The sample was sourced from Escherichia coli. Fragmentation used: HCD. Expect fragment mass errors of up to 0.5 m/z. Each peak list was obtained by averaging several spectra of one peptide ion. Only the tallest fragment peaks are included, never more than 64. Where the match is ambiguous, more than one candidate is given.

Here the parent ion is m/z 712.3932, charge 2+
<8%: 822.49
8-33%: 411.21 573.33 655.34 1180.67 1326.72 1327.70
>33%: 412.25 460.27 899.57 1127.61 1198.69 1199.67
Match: PQADLVINLTPDK
Assignment confidence: 0.99
Modified residues: none
Share of listed intensity explained: 94%
Bonds covered: 7 of 12
Protein: Ketol-acid reductoisomerase (NADP(+)) (ilvC, P05793)
Position in protein: 97-109
Species: Escherichia coli
Assigned peaks:
460.27 y4
573.33 y5
899.57 y8
1127.61 y10
1198.69 y11
1326.72 y12
412.25 b4
1180.67 y11-H2O
655.34 y12-H2O 2+ or y12-NH3 2+
1199.67 y11 isotope
1327.70 y12 isotope